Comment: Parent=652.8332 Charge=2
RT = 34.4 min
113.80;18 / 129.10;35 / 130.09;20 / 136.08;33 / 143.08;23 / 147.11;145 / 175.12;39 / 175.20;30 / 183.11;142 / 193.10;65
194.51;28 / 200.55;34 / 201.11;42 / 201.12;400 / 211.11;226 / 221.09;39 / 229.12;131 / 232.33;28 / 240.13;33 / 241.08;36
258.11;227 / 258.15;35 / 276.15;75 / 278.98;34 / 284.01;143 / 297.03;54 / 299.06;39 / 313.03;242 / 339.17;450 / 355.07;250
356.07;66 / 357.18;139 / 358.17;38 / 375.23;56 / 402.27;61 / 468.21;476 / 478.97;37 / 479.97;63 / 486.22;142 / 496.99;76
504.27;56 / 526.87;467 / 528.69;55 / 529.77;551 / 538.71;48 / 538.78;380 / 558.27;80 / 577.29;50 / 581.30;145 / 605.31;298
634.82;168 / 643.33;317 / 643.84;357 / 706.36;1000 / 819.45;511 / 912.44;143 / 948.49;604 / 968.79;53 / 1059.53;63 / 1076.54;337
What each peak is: y1-H2O (129.10), y1-NH3 (130.09), y1 (147.11), a2 (201.12), b2-H2O (211.11), b2 (229.12), internal QE (258.11), y2-H2O (258.15), y2 (276.15), b3-H2O (339.17), b3 (357.18), y3 (375.23), b4-H2O (468.21), b4 (486.22), y4 (504.27), y9-H2O++ (529.77), y9++ (538.78), b5-H2O (581.30), y5 (605.31), p-H2O++ (643.84), y6 (706.36), y7 (819.45), b8-H2O (912.44), y8 (948.49), y9-NH3 (1059.53), y9 (1076.54)
Likeliest peptide: EVQELTTEVEK
Confidence: 99%
Mods: none | Formula: C55H93N13O23 | Precursor mass error: +0.9 ppm | Intensity explained: 71% | Bonds covered: 9 of 10 | Protein: Dynactin subunit 2 (DCTN2, Q13561) | Observed mass: 1303.652 Da

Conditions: Organism(s): Homo sapiens. Peptides were fragmented with HCD.